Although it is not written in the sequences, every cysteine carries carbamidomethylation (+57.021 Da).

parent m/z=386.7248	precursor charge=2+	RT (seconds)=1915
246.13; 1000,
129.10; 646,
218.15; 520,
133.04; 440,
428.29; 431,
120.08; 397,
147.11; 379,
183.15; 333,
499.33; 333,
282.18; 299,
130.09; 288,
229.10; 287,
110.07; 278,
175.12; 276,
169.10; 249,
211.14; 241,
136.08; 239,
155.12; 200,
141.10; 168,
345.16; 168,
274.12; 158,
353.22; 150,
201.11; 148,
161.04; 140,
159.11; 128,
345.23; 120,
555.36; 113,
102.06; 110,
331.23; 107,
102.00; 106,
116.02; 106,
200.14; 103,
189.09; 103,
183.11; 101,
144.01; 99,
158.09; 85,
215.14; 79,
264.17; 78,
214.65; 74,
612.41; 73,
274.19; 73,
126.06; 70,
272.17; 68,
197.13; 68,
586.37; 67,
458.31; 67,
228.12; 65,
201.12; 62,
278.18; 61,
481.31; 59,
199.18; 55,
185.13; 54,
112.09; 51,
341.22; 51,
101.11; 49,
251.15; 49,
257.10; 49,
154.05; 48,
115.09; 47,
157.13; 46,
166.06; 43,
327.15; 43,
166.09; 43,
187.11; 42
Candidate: CLAPLAK
Reliability: confident, 99%
Elemental formula: C34H61N9O9S; Calculated mass: 771.4313 Da; Bond coverage: 6 of 6; Precursor neutral mass: 771.435 Da
Matched peaks:
* 147.11 = y1
* 218.15 = y2
* 331.23 = y3
* 428.29 = y4
* 214.65 = y4(2+)
* 499.33 = y5
* 612.41 = y6
* 274.12 = b2
* 345.16 = b3
* 129.10 = y1-H2O
* 130.09 = y1-NH3
* 200.14 = y2-H2O
* 201.12 = y2-NH3
* 327.15 = b3-H2O
* 133.04 = a1
* 246.13 = a2
* 282.18 = int LAP
* 353.22 = int APLA
* 101.11 = Imm-K

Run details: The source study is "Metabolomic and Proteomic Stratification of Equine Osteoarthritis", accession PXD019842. The biological source of the sample is Equus caballus. enzyme=trypsin. Which instrument? Q Exactive.